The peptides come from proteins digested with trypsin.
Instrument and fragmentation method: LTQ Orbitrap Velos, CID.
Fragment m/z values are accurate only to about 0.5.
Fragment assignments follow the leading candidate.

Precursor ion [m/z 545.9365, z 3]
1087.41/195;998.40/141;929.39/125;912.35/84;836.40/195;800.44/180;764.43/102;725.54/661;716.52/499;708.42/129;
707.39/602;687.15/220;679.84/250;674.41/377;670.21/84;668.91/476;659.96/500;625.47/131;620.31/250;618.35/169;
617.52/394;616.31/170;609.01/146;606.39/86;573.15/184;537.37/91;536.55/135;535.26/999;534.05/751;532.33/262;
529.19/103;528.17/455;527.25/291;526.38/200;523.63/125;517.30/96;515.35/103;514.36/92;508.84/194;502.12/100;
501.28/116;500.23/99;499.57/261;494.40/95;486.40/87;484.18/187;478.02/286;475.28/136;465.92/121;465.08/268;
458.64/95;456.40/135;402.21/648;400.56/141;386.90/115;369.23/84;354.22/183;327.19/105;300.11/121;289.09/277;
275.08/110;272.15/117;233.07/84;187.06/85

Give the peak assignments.
mz,ion
289.09,y2 +NR
402.21,y3 +L
275.08,y4^2 +F
620.31,y5 +A
707.39,y6 +S
354.22,y6^2
836.40,y7 +E
475.28,y8^2 +L
625.47,y11^2 +DAN
668.91,y12^2 +S
725.54,y13^2 +L
187.06,b2 +AD
300.11,b3 +L
573.15,b6 +SDA
800.44,b8 +NL
400.56,b8^2
929.39,b9 +E
465.08,b9^2
508.84,b10^2 +S
1087.41,b11 +A
617.52,b12^2 +F
674.41,b13^2 +L
659.96,y12-H2O^2
716.52,y13-H2O^2
484.18,b5-H2O
998.40,b10-H2O
535.26,b11-H2O^2
272.15,a3
532.33,y9^2 or y4-NH3
708.42,y6+i

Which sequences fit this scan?
- ADLSDANLESAFLNR | 0.99

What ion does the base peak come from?
The ion observed at m/z 535.26 is b11-H2O^2. It represents the first 11 residues (ADLSDANLESA), charge 2+ after loss of water.

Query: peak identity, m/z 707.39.
What appears at m/z 707.39 is y6, namely the last 6 residues (SAFLNR), charge 1+.

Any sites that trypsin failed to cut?
Missed sites: 0.

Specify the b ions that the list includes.
b2, b3, b6, b8, b9, b10, b11, b12 and b13.